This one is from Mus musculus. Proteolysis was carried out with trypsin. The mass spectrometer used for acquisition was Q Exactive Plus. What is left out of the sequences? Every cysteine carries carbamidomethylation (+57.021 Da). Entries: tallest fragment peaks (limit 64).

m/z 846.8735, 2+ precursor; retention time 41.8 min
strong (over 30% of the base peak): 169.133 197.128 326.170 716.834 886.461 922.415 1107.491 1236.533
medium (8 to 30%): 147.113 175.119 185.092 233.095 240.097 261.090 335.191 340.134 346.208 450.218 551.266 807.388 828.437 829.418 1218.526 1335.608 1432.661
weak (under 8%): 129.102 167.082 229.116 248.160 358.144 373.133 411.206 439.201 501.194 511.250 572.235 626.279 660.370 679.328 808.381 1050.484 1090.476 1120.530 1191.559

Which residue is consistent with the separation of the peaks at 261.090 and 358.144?
Measured gap 97.054 versus residue mass 97.053: a match to proline (P).

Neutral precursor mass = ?
With 1.00728 as the proton mass, (m/z − 1.00728) × 2 = 1691.732 Da.

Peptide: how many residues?
Its length is 15 residues.

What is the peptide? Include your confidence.
1) EMPVEGQDQQTDSTK - very strong, 99%

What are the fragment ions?
129.102 = y1-H2O; 147.113 = y1; 169.133 = internal PV-CO; 197.128 = internal PV; 229.116 = internal VE; 233.095 = a2; 248.160 = y2; 261.090 = b2; 326.170 = internal PVE; 335.191 = y3; 340.134 = b3-H2O; 358.144 = b3; 439.201 = b4-H2O; 450.218 = y4; 511.250 = internal PVEGQ; 551.266 = y5; 626.279 = internal PVEGQD; 679.328 = y6; 716.834 = y13²⁺; 807.388 = y7; 922.415 = y8; 1050.484 = y9; 1090.476 = y10-NH3; 1107.491 = y10; 1218.526 = y11-H2O; 1236.533 = y11; 1335.608 = y12; 1432.661 = y13

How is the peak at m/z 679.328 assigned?
Ion: y6. m/z: 679.328. Corresponds to the last 6 residues (QTDSTK), charge 1+.

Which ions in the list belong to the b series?
b2 and b3.

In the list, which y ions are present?
y1, y2, y3, y4, y5, y6, y7, y8, y9, y10, y11, y12 and y13.

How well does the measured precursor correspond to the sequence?
Calc. m/z 846.8727, error +0.9 ppm.